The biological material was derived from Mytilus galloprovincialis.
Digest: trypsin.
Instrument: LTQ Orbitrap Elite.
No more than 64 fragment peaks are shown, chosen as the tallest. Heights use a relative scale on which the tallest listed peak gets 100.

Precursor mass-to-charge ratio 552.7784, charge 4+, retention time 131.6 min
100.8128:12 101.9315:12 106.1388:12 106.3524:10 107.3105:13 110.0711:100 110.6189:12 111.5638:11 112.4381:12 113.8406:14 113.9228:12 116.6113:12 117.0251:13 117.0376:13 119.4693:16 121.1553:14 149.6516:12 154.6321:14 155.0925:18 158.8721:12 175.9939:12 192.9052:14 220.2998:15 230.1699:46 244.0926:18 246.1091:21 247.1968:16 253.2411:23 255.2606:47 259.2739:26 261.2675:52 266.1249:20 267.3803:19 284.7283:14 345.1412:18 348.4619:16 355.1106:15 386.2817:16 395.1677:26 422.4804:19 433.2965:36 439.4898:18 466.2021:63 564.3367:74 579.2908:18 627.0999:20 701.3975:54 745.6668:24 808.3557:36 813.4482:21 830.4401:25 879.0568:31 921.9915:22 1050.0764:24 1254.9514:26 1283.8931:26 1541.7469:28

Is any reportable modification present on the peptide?
Yes. Modification entry: a TMT 6/10/11-plex tag on K17.

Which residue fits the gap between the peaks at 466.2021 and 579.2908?
gap=113.0887; residue=leucine or isoleucine (L/I); residue mass=113.0841

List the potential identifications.
1. HQEALNDLTDQLEHMGK(+229.16), probability 99%

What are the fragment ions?
Imm-H at 110.0711; whole tag at 230.1699; b2 at 266.1249; TDQ internal at 345.1412; b3 at 395.1677; y2 at 433.2965; b4 at 466.2021; y3 at 564.3367; b5 at 579.2908; y4 at 701.3975; b7 at 808.3557; y5 at 830.4401

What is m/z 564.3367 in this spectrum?
That's y3 at m/z 564.3367, in other words the last 3 residues (MGK), charge 1+.